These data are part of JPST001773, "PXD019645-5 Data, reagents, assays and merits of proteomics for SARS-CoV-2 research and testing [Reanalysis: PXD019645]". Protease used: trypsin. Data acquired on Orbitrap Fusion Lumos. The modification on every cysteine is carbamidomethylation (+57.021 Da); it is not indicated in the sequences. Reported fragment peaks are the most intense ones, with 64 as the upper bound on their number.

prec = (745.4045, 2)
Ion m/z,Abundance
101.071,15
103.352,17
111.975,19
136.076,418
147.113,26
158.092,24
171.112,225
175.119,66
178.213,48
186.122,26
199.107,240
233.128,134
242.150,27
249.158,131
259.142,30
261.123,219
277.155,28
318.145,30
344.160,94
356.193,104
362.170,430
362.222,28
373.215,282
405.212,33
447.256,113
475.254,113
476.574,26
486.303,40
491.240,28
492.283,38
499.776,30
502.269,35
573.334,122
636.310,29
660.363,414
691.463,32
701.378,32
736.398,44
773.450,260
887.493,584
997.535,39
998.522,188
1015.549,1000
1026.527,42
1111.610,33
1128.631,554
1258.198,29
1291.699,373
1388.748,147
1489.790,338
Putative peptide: TPYIQNLSSLPTR
P(correct): 99%
Next best: none found
Modifications: none; Formula: C66H108N18O21; Calculated mass: 1488.7936 Da; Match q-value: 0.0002; Residues whose order the peaks leave open: P11-T12
Peak assignments: 1015.55 y9; 887.49 y8; 1128.63 y10; 362.17 b3; 136.08 immonium Y; 660.36 y6; 1291.70 y11; 1489.79 parent; 373.22 y3; 773.45 y7; 199.11 b2; 171.11 a2; 261.12 int(PY); 998.52 y9-17; 1388.75 y12; 233.13 int(PY-28); 249.16 int(YI-28); 573.33 y5; 447.26 a4; 475.25 b4; 356.19 y3-17; 344.16 b3-18; 175.12 y1; 736.40 parent-18^2+; 486.30 y4; 997.54 y9-18; 502.27 int(PYIQ); 1111.61 y10-17; 405.21 int(YIQ); 259.14 y2-17; 277.16 int(YI); 242.15 int(IQ); 158.09 y1-17; 101.07 immonium Q